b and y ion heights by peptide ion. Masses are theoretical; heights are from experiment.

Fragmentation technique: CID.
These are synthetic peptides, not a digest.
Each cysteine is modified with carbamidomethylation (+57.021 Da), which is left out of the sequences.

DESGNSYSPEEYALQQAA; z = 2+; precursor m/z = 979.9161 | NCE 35
[289.151,2] [y3]
[389.130,5] [b4]
[417.209,7] [y4]
[503.173,5] [b5]
[530.293,12] [y5]
[590.205,5] [b6]
[601.330,7] [y6]
[753.269,40] [b7]
[764.394,19] [y7]
[840.301,35] [b8]
[893.436,9] [y8]
[937.353,5] [b9]
[1066.396,5] [b10]
[1119.532,79] [y10]
[1195.439,14] [b11]
[1206.564,100] [y11]
[1358.502,16] [b12]
[1369.627,9] [y12]
[1429.539,19] [b13]
[1456.659,7] [y13]
[1542.623,26] [b14]
[1627.724,2] [y15]
[1670.682,19] [b15]

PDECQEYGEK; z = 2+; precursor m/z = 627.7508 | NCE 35
[213.087,29] [b2]
[276.155,4] [y2]
[333.177,38] [y3]
[342.130,30] [b3]
[457.190,3] [y7^2]
[496.240,89] [y4]
[502.160,21] [b4]
[521.711,3] [y8^2]
[579.224,3] [y9^2]
[630.219,2] [b5]
[753.341,39] [y6]
[759.261,38] [b6]
[913.372,73] [y7]
[922.325,20] [b7]
[979.346,6] [b8]
[1042.415,100] [y8]
[1108.389,24] [b9]
[1157.442,76] [y9]

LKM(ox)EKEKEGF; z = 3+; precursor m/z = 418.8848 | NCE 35
[166.086,12] [y1]
[223.108,6] [y2]
[242.186,10] [b2]
[323.683,8] [b5^2]
[369.195,10] [y6^2]
[388.205,8] [b6^2]
[389.222,4] [b3]
[433.716,4] [y7^2]
[452.252,8] [b7^2]
[480.245,10] [y4]
[507.234,71] [y8^2]
[516.773,6] [b8^2]
[518.264,4] [b4]
[545.284,18] [b9^2]
[571.282,100] [y9^2]
[609.288,20] [y5]
[737.383,2] [y6]
[866.425,2] [y7]

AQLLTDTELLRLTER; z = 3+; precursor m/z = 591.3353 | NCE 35
[200.103,5] [b2]
[313.187,4] [b3]
[426.271,2] [b4]
[565.830,1] [y9^2]
[623.344,4] [y10^2]
[673.867,12] [y11^2]
[674.394,11] [y5]
[730.409,21] [y12^2]
[787.478,100] [y6]

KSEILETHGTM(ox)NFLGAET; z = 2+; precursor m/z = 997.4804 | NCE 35
[458.261,3] [b4]
[490.251,4] [y5]
[571.345,5] [b5]
[622.303,1] [b11^2]
[637.319,2] [y6]
[679.324,2] [b12^2]
[700.388,11] [b6]
[712.312,1] [y13^2]
[751.362,2] [y7]
[752.859,10] [b13^2]
[768.854,3] [y14^2]
[801.435,10] [b7]
[809.401,46] [b14^2]
[837.911,21] [b15^2]
[873.430,66] [b16^2]
[889.917,1] [y16^2]
[898.398,3] [y8]
[933.433,4] [y17^2]
[937.951,56] [b17^2]
[938.494,100] [b8]
[1056.467,4] [y10]
[1096.563,4] [b10]
[1193.526,9] [y11]
[1243.599,6] [b11]
[1294.573,12] [y12]
[1357.642,5] [b12]
[1423.616,6] [y13]
[1504.710,9] [b13]
[1536.700,4] [y14]
[1617.794,4] [b14]
[1649.784,1] [y15]

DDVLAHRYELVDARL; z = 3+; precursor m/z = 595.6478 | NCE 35
[231.061,4] [b2]
[330.130,19] [b3]
[359.240,60] [y3]
[404.209,5] [b7^2]
[443.214,5] [b4]
[474.267,9] [y4]
[485.741,23] [b8^2]
[514.251,4] [b5]
[550.262,28] [b9^2]
[567.817,20] [y9^2]
[573.336,11] [y5]
[606.804,14] [b10^2]
[636.346,32] [y10^2]
[651.310,5] [b6]
[656.338,11] [b11^2]
[671.865,94] [y11^2]
[686.420,12] [y6]
[713.852,100] [b12^2]
[728.407,46] [y12^2]
[777.941,13] [y13^2]
[807.411,1] [b7]
[815.462,4] [y7]
[978.525,3] [y8]
[1099.517,1] [b9]

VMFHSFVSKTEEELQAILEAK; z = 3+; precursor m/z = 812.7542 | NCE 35
[258.125,2] [b4^2]
[287.184,3] [y5^2]
[301.641,5] [b5^2]
[322.703,3] [y6^2]
[347.193,14] [y3]
[375.176,3] [b6^2]
[386.732,3] [y7^2]
[424.710,5] [b7^2]
[443.274,8] [y8^2]
[460.277,29] [y4]
[468.226,8] [b8^2]
[515.244,21] [b4]
[532.273,9] [b9^2]
[572.316,8] [y10^2]
[573.361,26] [y5]
[582.797,9] [b10^2]
[602.276,17] [b5]
[636.838,5] [y11^2]
[644.398,55] [y6]
[647.318,95] [b11^2]
[687.362,52] [y12^2]
[711.840,21] [b12^2]
[749.344,53] [b6]
[751.409,27] [y13^2]
[772.456,61] [y7]
[776.361,64] [b13^2]
[794.925,61] [y14^2]
[832.903,18] [b14^2]
[844.459,23] [y15^2]
[848.412,45] [b7]
[885.540,50] [y8]
[896.932,21] [b15^2]
[917.993,32] [y16^2]
[932.451,76] [b16^2]
[935.444,20] [b8]
[961.509,100] [y17^2]
[988.993,29] [b17^2]
[1014.583,33] [y9]
[1030.039,55] [y18^2]
[1045.535,45] [b18^2]
[1063.539,15] [b9]
[1103.573,48] [y19^2]
[1110.056,17] [b19^2]
[1143.626,26] [y10]
[1145.575,32] [b20^2]
[1164.587,3] [b10]
[1169.093,2] [y20^2]
[1272.668,14] [y11]
[1293.630,15] [b11]
[1373.716,11] [y12]
[1422.672,6] [b12]

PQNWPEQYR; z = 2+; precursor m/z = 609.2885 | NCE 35
[226.119,17] [b2]
[338.182,5] [y2]
[340.162,17] [b3]
[439.711,2] [y6^2]
[466.241,7] [y3]
[526.241,26] [b4]
[560.762,5] [y8^2]
[595.283,4] [y4]
[692.336,100] [y5]
[752.336,3] [b6]
[878.416,27] [y6]
[880.395,3] [b7]
[992.458,65] [y7]
[1043.458,2] [b8]
[1120.517,3] [y8]

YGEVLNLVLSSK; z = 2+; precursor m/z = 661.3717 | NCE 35
[221.092,11] [b2]
[234.145,6] [y2]
[321.177,34] [y3]
[350.135,31] [b3]
[434.261,42] [y4]
[449.203,28] [b4]
[486.808,1] [y9^2]
[533.329,32] [y5]
[551.329,7] [y10^2]
[562.287,22] [b5]
[646.413,17] [y6]
[676.330,3] [b6]
[760.456,73] [y7]
[789.414,7] [b7]
[873.540,100] [y8]
[888.483,18] [b8]
[972.609,44] [y9]
[1001.567,33] [b9]
[1088.599,6] [b10]
[1101.651,9] [y10]
[1158.673,9] [y11]
[1175.631,2] [b11]

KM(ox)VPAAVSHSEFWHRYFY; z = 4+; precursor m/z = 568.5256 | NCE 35
[182.081,26] [y1]
[236.633,4] [b4^2]
[262.462,6] [y5^3]
[313.169,2] [b9^3]
[329.150,6] [y2]
[342.180,6] [b10^3]
[357.204,4] [b7^2]
[375.206,6] [b3]
[385.194,2] [b11^3]
[393.190,13] [y5^2]
[400.720,4] [b8^2]
[434.217,2] [b12^3]
[445.537,4] [y9^3]
[469.250,32] [b9^2]
[472.259,4] [b4]
[486.230,13] [y6^2]
[491.223,23] [y10^3]
[492.213,6] [y3]
[496.243,6] [b13^3]
[512.766,19] [b10^2]
[520.234,34] [y11^3]
[541.929,11] [b14^3]
[543.296,15] [b5]
[553.256,89] [y12^3]
[559.764,42] [y7^2]
[577.287,15] [b11^2]
[593.963,11] [b15^3]
[600.615,4] [y14^3]
[614.333,47] [b6]
[624.285,4] [y8^2]
[632.965,45] [y15^3]
[648.314,36] [y4]
[650.821,17] [b12^2]
[665.988,9] [y16^3]
[667.801,40] [y9^2]
[697.340,47] [b17^3]
[713.401,19] [b7]
[715.000,23] [y17^3]
[736.331,49] [y10^2]
[743.861,6] [b13^2]
[779.847,100] [y11^2]
[785.373,21] [y5]
[800.433,6] [b8]
[812.390,4] [b14^2]
[829.381,23] [y12^2]
[864.900,13] [y13^2]
[900.418,8] [y14^2]
[937.492,4] [b9]
[948.944,60] [y15^2]
[971.452,4] [y6]

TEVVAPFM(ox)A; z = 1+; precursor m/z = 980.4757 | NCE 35
[384.159,3] [y3]
[481.212,100] [y4]
[500.271,1] [b5]
[552.249,43] [y5]
[651.317,11] [y6]
[744.393,5] [b7]
[750.385,6] [y7]
[891.428,20] [b8]

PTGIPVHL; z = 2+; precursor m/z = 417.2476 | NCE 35
[132.102,1] [y1]
[199.108,26] [b2]
[256.129,6] [b3]
[269.161,22] [y2]
[351.700,100] [b7^2]
[368.229,2] [y3]
[369.213,40] [b4]
[465.282,74] [y4]
[466.266,16] [b5]
[565.334,25] [b6]
[578.366,4] [y5]
[635.388,75] [y6]
[702.393,4] [b7]
[736.435,27] [y7]

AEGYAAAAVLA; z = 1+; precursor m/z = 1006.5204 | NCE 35
[563.246,3] [b6]
[586.356,2] [y7]
[634.283,7] [b7]
[705.320,20] [b8]
[804.389,98] [b9]
[806.441,2] [y9]
[917.473,100] [b10]

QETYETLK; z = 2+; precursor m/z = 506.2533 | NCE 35
[147.113,3] [y1]
[245.647,1] [y4^2]
[258.108,10] [b2]
[260.197,6] [y2]
[359.156,4] [b3]
[361.245,42] [y3]
[377.703,37] [y6^2]
[442.224,7] [y7^2]
[490.287,100] [y4]
[522.219,2] [b4]
[651.262,1] [b5]
[653.350,37] [y5]
[752.310,2] [b6]
[754.398,33] [y6]
[865.394,3] [b7]
[883.441,3] [y7]